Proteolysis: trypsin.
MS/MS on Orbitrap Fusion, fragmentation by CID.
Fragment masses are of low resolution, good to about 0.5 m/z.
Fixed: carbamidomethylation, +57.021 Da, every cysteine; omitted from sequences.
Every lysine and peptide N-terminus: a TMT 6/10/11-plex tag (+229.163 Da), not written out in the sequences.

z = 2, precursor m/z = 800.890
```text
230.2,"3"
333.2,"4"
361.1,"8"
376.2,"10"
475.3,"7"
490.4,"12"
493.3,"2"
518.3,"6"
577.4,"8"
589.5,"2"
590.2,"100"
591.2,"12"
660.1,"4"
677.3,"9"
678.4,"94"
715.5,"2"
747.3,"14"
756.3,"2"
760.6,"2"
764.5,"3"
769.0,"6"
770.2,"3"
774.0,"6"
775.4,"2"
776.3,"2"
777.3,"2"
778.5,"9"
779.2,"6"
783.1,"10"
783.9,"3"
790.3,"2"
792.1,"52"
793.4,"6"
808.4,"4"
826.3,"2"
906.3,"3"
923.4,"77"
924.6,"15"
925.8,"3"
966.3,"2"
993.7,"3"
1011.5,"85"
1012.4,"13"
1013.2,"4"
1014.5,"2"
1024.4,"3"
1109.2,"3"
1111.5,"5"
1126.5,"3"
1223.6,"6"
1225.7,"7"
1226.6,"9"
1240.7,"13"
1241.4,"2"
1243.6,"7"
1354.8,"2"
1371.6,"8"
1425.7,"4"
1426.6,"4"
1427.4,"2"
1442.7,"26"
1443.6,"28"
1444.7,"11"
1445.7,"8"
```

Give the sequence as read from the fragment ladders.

Precursor at m/z 800.890 and 2+, hence neutral mass 1599.765 Da.

For the y series, read from the C-terminus and start from water plus a proton (19.018):
y1 376.2: +357.2 = K(+229.16)
y2 490.4: +114.2 = N
y3 577.4: +87.0 = S
y4 678.4: +101.0 = T
y ion 1011.5: +333.1 = a gap, perhaps F + W, or M(+15.99) + W
y ion 1126.5: +115.0 = D
y ion 1240.7: +114.2 = N
Interval from the last y ion to the full peptide (MH+): 360.1 = M with the terminal +229.16

The b ions, taken from the N-terminus, build up from a proton (1.007):
b1 361.1: +360.1 = M with the terminal +229.16
b2 475.3: +114.2 = N
b3 590.2: +114.9 = D
b4 677.3: +87.1 = S
b5 808.4: +131.1 = M
b6 923.4: +115.0 = D
b7 1024.4: +101.0 = T
b8 1111.5: +87.1 = S
b9 1225.7: +114.2 = N
The gap from the last b ion to the whole peptide (MH+, less water) is 357.1, which corresponds to K(+229.16)

Matched to MNDSMDTSNK, 1599.764 Da calc.

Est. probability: 99%
Assignments:
376.2,y1+
490.4,y2+
577.4,y3+
678.4,y4+
1011.5,y7+
1126.5,y8+
1240.7,y9+
361.1,b1+
475.3,b2+
590.2,b3+
677.3,b4+
808.4,b5+
923.4,b6+
1024.4,b7+
1111.5,b8+
1225.7,b9+
775.4,y5-H2O+
776.3,y5-NH3+
1223.6,y9-NH3+
790.3,b5-H2O+
333.2,a1+
792.1,precursor-H2O++
591.2,b3+ 13C
1012.4,y7+ 13C